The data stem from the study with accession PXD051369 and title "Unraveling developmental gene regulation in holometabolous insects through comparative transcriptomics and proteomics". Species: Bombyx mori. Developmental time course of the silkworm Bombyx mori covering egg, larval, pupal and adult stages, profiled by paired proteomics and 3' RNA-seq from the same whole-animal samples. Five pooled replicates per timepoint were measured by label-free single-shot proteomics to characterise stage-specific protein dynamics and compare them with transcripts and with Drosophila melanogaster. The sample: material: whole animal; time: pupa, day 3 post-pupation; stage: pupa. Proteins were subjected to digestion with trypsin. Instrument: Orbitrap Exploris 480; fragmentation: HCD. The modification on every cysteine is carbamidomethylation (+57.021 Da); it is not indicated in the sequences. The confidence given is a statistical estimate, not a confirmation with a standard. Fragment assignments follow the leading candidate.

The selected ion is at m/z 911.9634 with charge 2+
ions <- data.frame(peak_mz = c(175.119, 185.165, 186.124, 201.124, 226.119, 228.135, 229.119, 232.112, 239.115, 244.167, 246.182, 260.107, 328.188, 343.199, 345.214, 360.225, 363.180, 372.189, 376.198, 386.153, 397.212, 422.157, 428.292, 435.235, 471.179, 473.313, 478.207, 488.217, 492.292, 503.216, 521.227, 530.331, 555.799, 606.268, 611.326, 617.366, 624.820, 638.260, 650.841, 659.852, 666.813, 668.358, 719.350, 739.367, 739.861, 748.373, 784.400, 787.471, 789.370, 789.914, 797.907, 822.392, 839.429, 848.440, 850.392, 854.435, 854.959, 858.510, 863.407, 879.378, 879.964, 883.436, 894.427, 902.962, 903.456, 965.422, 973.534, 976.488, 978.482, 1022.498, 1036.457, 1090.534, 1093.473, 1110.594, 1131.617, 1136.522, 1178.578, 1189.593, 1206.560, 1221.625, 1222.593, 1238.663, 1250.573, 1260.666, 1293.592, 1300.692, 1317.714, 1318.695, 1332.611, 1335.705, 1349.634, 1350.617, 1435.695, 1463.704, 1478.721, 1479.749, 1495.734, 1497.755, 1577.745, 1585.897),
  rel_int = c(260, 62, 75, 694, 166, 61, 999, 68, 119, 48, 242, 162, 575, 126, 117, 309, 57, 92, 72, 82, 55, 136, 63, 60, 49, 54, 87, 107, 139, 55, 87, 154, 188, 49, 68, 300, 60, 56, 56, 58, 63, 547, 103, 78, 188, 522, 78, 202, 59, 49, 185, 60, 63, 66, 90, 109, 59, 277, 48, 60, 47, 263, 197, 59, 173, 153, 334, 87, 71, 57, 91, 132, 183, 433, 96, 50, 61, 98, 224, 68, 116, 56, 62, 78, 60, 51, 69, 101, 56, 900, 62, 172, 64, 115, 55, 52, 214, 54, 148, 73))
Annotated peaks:
* 229.119 = b2
* 1335.705 = y13
* 201.124 = a2
* 328.188 = b3
* 668.358 = y13++
* 748.373 = y14++
* 1110.594 = y11
* 973.534 = y10
* 360.225 = y3
* 617.366 = y6
* 858.510 = y9
* 246.182 = y2
* 1206.560 = b11
* 1495.734 = y14
* 787.471 = y8
* 739.861 = y14-NH3++
* 555.799 = y11++
* 797.907 = y15++
* 1093.473 = b10
* 903.456 = precursor-NH3++
* 1350.617 = b13
* 226.119 = int. PQ
* 260.107 = int. VC
* 530.331 = y5
* 965.422 = b8
* 1577.745 = b15
* 343.199 = y3-NH3
* 1463.704 = b14
* 488.217 = b4
* 372.189 = int. SGLN
* 1036.457 = b9
* 850.392 = b7
* 478.207 = int. PQHD
* 386.153 = int. CPQ
* 739.367 = y14-H2O++
* 232.112 = int. VC-CO
* 1221.625 = y12-NH3
* 666.813 = b13-H2O++
* 228.135 = int. LN
* 822.392 = a7
* 1293.592 = b12
* 789.370 = b15++
* 902.962 = precursor-H2O++
* 363.180 = int. PQH
* 1238.663 = y12
* 1332.611 = b13-H2O
* 1478.721 = y14-NH3
* 473.313 = y4
* 606.268 = int. PQHDAG
Proposed sequence: DIVCPQHDAGISGLNVK (confidence 0.99)
PTMs: only the fixed ones | Molecular formula: C77H127N23O26S | Calculated mass: 1821.9043 Da | Precursor error: +4.3 ppm | Backbone bonds with an ion: 14 of 16 | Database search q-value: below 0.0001 | Source protein: Carboxylic ester hydrolase (A0A8R1WJB6) | Protein's organism: Bombyx mori | Residues whose order the peaks leave open: D1-I2, V16-K17